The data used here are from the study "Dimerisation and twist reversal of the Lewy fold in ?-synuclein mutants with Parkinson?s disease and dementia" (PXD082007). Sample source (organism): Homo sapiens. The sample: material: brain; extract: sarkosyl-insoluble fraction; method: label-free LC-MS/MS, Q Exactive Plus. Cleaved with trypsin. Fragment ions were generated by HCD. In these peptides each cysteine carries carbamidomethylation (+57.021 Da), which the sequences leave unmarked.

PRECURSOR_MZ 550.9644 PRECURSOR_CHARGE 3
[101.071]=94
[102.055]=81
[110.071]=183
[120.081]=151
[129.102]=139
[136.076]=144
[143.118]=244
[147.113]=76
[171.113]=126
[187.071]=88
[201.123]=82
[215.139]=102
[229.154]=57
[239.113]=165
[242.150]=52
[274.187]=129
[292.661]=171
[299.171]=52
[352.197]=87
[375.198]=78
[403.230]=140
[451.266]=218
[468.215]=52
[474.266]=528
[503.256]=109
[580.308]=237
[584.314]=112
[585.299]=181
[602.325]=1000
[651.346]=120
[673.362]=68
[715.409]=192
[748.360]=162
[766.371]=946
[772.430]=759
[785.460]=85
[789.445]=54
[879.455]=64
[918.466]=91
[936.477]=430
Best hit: HTLVEADIGIQAERV, probability 0.99
Elemental formula: C71H119N21O24; Precursor error: -1.4 ppm; Bonds covered: 12 of 14; Protein match: Spectrin beta chain, non-erythrocytic 1 (SPTBN1, Q01082); Specificity: one end was not made by the enzyme; Residues the ladder does not order: H1-T2, R14-V15
Peaks accounted for:
y5	602.325
b7	766.371
y7	772.430
y4	474.266
b9	936.477
int IG-CO	143.118
b5	580.308
b4	451.266
y6	715.409
imm H	110.071
y5-NH3	585.299
y5-H2O 2+	292.661
b2	239.113
b7-H2O	748.360
y3	403.230
y2	274.187
int IG	171.113
b6	651.346
y5-H2O	584.314
int TL	215.139
imm Q	101.071
b9-H2O	918.466
int AD	187.071
b3	352.197
imm E	102.055
b8	879.455
int IQ	242.150
int GIQ	299.171